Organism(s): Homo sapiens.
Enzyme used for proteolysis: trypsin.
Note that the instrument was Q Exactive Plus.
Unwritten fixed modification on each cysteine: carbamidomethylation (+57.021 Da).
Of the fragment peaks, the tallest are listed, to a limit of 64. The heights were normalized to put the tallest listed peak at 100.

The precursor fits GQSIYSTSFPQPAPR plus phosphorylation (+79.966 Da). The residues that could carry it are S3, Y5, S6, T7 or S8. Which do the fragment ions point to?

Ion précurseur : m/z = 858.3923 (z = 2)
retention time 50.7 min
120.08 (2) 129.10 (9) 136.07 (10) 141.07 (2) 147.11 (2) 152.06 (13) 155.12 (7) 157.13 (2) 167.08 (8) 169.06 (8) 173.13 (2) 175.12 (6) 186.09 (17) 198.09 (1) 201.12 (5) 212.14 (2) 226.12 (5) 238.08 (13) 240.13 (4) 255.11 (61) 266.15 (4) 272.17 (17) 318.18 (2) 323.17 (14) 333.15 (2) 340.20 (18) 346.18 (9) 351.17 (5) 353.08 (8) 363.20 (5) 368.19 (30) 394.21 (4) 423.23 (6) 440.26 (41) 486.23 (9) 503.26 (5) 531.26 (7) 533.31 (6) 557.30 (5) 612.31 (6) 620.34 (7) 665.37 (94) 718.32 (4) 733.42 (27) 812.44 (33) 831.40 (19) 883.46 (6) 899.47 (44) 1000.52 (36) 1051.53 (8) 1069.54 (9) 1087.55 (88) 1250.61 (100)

When tested against b3 at 353.08 and y11 at 1250.61, the placement at S3 holds and the placement at Y5 does not. The signal assigned to b3 at 353.08, y10 at 1087.55 and y11 at 1250.61 is compatible with S3 and not with S6. On the basis of y9 at 1000.52, y10 at 1087.55 and y11 at 1250.61, the site that fits is S3, not T7. The modification is assigned to S3: GQS(+79.97)IYSTSFPQPAPR.

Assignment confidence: 0.99
Peak annotations: 1250.61 (y11); 665.37 (y6); 1087.55 (y10); 255.11 (b3-H3PO4); 899.47 (y8); 440.26 (y4); 1000.52 (y9); 812.44 (y7); 368.19 (b4-H3PO4); 186.09 (b2); 272.17 (y2); 323.17 (internal PQP); 1069.54 (y10-H2O); 353.08 (b3); 169.06 (b2-NH3); 531.26 (b5-H3PO4); 175.12 (y1); 423.23 (y4-NH3); 226.12 (internal PQ); 266.15 (internal PAP); 394.21 (internal PQPA); 120.08 (immonium F)